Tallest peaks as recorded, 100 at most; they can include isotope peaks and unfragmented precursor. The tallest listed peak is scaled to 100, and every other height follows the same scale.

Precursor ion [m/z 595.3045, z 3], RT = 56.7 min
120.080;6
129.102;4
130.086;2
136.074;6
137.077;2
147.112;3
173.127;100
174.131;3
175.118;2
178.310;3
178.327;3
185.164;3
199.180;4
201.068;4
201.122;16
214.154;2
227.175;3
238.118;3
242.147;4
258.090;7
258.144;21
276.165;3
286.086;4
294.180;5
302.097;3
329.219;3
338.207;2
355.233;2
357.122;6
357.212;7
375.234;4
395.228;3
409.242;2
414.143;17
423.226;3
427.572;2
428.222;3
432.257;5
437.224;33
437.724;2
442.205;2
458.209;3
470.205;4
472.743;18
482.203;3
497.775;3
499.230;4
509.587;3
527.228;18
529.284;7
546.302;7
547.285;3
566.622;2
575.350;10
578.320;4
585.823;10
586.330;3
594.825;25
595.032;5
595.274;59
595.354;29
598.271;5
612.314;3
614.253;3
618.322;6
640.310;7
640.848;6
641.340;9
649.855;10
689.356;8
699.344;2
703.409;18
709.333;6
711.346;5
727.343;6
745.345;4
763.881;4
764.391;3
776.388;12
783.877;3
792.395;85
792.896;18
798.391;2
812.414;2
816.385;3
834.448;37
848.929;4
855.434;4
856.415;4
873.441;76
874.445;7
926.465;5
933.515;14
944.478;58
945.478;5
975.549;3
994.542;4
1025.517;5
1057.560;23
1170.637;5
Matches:
1) SLGC[+125.0477]QLIAPSAADREK (0.99)
Modified residues: N-ethylmaleimide on C4
Chemical formula: C75H126N22O26S
Share of listed intensity explained: 66%
Precursor neutral mass: 1782.892 Da
Residues whose order the peaks leave open: R14-E15
Labelled peaks: a2 173.127, y14²⁺ 792.395, y8 873.441, y9 944.478, y8²⁺ 437.224, y10 1057.560, b3 258.144, internal-LGC[+125.0477]Q 527.228, y9²⁺ 472.743, y14²⁺ M+1 792.896, internal-GC[+125.0477]Q 414.143, b2 201.122, y7 776.388, y11²⁺ 585.823, y12²⁺ 649.855, y12-NH3²⁺ 641.340, y6 689.356, internal-GC[+125.0477]-CO 258.090, y10²⁺ 529.284, y8 M+1 874.445, y5 618.322, y12-H2O²⁺ 640.848, b6-H2O 709.333, b6 727.343, internal-C[+125.0477]Q 357.122, y9 M+1 945.478, y9-H2O 926.465, y11 1170.637, y3 432.257, y8-H2O 855.434, internal-QL 242.147, y13²⁺ 763.881, internal-C[+125.0477]QL 470.205, internal-LI-CO 199.180, internal-GC[+125.0477] 286.086, y1-H2O 129.102, y15²⁺ 848.929, y8-NH3 856.415, y1 147.112, internal-LI 227.175, y14-NH3²⁺ 783.877, y8-H2O²⁺ 428.222, y13³⁺ 509.587, y11²⁺ M+1 586.330, y4 547.285, a2 M+1 174.131, b5 614.253, internal-QLI 355.233, a6 699.344, y8²⁺ M+1 437.724, internal-QL-CO 214.154, y1-NH3 130.086
Likely interfering peptide: SGLVMQSIVTR [z=2] - y1 175.118, y2 276.165, b4 357.212, y3 375.234, y5 575.350, y6 703.409, y7 834.448, y8 933.515

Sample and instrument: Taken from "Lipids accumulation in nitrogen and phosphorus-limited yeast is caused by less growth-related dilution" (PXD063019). The study covers Yarrowia lipolytica and Rhodotorula toruloides. Experimental condition: strain: IFO0880; material: cells; method: label-free data-dependent acquisition, Orbitrap Fusion Lumos. Peptides were produced with trypsin as the protease. Ion dissociation was performed by HCD.